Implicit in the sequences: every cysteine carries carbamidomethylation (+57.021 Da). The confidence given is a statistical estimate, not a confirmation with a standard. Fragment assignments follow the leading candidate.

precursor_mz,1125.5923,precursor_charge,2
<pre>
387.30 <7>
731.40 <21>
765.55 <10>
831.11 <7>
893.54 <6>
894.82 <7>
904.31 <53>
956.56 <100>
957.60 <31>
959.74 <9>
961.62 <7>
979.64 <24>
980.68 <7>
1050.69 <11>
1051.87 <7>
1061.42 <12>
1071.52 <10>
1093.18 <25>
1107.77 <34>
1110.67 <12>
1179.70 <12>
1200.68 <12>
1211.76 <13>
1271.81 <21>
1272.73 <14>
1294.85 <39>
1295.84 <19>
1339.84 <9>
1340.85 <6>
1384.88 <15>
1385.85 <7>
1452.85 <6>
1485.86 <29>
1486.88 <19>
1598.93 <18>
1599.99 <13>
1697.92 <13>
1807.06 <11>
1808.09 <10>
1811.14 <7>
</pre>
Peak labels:
y3 +PDR 387.30
y8 956.56
y9 +D 1071.52
y10 +E 1200.68
y11 +A 1271.81
y12 +L 1384.88
y13 +T 1485.86
y14 +L 1598.93
y15 +V 1697.92
y16 +L 1811.14
b7 765.55
b9 +TL 979.64
b10 +A 1050.69
b11 +E 1179.70
b12 +D 1294.85
b9-H2O 961.62
y8 isotope 957.60
b9 isotope 980.68
b10 isotope 1051.87
y11 isotope 1272.73
b12 isotope 1295.84
y12 isotope 1385.85
y13 isotope 1486.88
y14 isotope 1599.99
Proposed peptide: KSSHLVLTLAEDPEMVLPDR
Conf.: 0.99
Theoretical neutral mass: 2249.1726 Da | Error: -1.1 ppm | From protein: Ribosomal protein L22p/L17e (Tb07.13M20.680, Q57Y86) | Location: 226-245 | Protein's organism: Trypanosoma brucei | Precursor neutral mass: 2249.170 Da

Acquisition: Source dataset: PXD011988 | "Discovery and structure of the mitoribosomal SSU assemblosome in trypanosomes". The sample derives from Trypanosoma brucei brucei TREU927. Conditions of this sample: strain: TREU927; material: affinity-purified mitoribosomal small subunit assembly intermediate. Proteins were subjected to digestion with trypsin. Acquisition instrument: LTQ Orbitrap Elite. Fragment masses are of low resolution, good to about 0.5 m/z.